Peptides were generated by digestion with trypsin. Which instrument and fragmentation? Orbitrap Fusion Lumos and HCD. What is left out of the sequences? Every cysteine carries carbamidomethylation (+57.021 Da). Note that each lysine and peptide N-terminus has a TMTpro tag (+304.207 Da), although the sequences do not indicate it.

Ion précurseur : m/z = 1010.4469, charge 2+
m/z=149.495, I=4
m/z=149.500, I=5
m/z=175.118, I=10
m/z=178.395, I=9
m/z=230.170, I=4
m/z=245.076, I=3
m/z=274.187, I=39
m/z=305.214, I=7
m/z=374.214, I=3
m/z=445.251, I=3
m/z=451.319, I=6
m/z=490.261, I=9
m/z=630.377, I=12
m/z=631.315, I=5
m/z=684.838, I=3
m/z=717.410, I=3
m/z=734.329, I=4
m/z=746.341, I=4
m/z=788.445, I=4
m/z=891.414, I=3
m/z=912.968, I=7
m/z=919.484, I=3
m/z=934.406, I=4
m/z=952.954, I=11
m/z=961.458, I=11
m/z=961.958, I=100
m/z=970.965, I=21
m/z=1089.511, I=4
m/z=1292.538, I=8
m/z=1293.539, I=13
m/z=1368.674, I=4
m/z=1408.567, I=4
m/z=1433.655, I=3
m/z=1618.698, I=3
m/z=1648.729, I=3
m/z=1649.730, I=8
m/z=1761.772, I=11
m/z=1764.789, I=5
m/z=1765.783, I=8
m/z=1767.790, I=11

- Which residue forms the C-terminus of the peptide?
  Arginine, written R.

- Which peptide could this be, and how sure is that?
  PLDSAMS[+79.9663]AEEDTDVR
Match probability: 99%
Runners-up: none

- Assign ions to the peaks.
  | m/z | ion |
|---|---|
| 175.118 | y1 |
| 274.187 | y2 |
| 490.261 | y4 |
| 734.329 | y6 |
| 934.406 | y8 |
| 630.377 | b3 |
| 717.410 | b4 |
| 788.445 | b5 |
| 919.484 | b6 |
| 1292.538 | y12-H3PO4 |
| 1648.729 | b13-H3PO4 |
| 961.458 | prec-H3PO4++ |
| 305.214 | intact tag |

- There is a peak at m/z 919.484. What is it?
  What appears at m/z 919.484 is b6, namely the first 6 residues (PLDSAM), charge 1+.

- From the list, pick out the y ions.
  y1, y2, y4, y6 and y8.

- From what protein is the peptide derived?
  M-phase phosphoprotein 8 (MPHOSPH8, Q99549), residues 313 to 327.